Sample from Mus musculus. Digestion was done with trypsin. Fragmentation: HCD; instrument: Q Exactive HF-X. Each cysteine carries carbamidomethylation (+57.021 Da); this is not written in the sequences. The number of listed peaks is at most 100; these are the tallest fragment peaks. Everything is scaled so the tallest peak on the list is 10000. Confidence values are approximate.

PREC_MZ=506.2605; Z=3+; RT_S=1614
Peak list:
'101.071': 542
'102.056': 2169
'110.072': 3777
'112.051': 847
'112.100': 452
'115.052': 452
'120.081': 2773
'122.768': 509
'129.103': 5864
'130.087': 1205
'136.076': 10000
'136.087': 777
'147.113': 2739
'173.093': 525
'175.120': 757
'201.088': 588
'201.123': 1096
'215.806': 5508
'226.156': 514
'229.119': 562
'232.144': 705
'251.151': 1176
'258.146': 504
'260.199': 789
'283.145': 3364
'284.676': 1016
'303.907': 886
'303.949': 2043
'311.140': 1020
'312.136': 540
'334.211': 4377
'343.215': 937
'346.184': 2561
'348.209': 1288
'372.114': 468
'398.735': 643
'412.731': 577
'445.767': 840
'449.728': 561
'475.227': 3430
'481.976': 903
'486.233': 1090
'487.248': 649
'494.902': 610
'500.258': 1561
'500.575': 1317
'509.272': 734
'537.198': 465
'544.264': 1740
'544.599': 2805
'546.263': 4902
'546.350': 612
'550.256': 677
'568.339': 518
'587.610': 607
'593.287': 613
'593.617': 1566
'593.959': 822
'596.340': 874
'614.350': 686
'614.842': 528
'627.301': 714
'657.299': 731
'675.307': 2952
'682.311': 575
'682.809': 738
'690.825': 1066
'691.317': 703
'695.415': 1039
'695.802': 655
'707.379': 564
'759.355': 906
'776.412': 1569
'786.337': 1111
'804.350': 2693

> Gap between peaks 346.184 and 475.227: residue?
Observed 129.043, residue mass 129.043, matched to glutamate (E).

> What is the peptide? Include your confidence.
EKKEVVEEAENGR, probability 0.99

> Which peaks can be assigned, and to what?
a1: 102.056
y1: 175.120
y2: 232.144
b2: 258.146
y3: 346.184
b6-18^2+: 348.209
b7-18^2+: 412.731
y4: 475.227
precursor-18^3+: 500.258
y5: 546.263
b5-18: 596.340
b5: 614.350
y6-18: 657.299
y6: 675.307
b6-18: 695.415
y7-18: 786.337
y7: 804.350

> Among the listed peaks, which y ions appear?
y1, y2, y3, y4, y5, y6 and y7.

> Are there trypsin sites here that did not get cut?
Missed cleavage count: 2; located after K2 and K3.